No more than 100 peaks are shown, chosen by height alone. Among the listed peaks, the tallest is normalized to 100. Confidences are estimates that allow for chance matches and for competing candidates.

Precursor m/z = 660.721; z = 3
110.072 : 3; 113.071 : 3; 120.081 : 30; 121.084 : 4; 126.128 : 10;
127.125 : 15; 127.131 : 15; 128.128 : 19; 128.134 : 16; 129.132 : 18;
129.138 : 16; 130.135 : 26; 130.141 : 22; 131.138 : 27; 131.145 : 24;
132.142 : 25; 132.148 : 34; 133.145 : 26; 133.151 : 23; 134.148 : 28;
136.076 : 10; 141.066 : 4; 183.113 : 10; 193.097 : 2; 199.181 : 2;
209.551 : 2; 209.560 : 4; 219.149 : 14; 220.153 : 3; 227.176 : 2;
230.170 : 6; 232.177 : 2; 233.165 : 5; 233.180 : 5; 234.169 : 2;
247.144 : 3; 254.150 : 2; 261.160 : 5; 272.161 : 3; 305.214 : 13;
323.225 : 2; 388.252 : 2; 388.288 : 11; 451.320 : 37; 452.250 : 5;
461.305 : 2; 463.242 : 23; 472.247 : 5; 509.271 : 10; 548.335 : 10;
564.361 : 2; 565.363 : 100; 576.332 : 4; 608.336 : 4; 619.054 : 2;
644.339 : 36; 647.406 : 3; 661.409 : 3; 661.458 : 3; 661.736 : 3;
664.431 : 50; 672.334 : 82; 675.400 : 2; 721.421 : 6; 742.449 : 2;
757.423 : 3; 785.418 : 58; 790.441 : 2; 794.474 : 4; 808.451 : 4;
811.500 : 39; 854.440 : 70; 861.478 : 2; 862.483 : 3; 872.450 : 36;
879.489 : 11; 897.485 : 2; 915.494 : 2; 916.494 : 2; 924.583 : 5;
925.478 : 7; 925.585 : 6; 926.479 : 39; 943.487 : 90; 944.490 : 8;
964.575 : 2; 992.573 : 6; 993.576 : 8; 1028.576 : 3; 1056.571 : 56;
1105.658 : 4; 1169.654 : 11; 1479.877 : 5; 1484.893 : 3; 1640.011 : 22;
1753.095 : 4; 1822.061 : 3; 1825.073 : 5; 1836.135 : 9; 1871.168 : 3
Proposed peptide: [TMTpro]-M[Oxidation]GYLSALLFVNK[TMTpro] [99%]
Chemical formula: C80[13C]14H152N16[15N]4O23S | Calculated mass: 1979.1411 Da | Intensity explained: 84% | Bond coverage: 11 of 11 | Residues whose order the peaks leave open: none
Fragment matches:
ion	m/z
y1	451.320
y2	565.363
y3	664.431
y4	811.500
y5	924.583
b1	452.250
b2	509.271
b3	672.334
b4	785.418
b5	872.450
b6	943.487
b7	1056.571
b8	1169.654
y2-NH3	548.335
y3-NH3	647.406
y4-NH3	794.474
b3-CH4SO	608.336
b4-CH4SO	721.421
b5-CH4SO	808.451
b5-H2O	854.440
b6-CH4SO	879.489
b6-H2O	925.478
b7-CH4SO	992.573
b8-CH4SO	1105.658
a3	644.339
a4	757.423
a6	915.494
a7	1028.576
int. LL-CO	199.181
int. FV-CO	219.149
int. LL	227.176
int. LF-CO	233.165
int. FV	247.144
int. LSA-H2O	254.150
int. LF	261.160
int. LSA	272.161
imm F	120.081
imm Y	136.076
whole tag	305.214
reporter	126.128
reporter	127.125
reporter	127.131
reporter	128.128
reporter	128.134
reporter	129.132
reporter	129.138
reporter	130.135
reporter	130.141
reporter	131.138
reporter	131.145
reporter	132.142
reporter	132.148
reporter	133.145
reporter	133.151
reporter	134.148
imm F isotope	121.084
int. FV-CO isotope	220.153
int. LF-CO isotope	234.169
b6 isotope	944.490

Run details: The sample was obtained from Python bivittatus. Protease used: trypsin. The mass spectrometer used for acquisition was Q Exactive HF-X. Charge deconvolution was applied to those fragments whose charge was readable.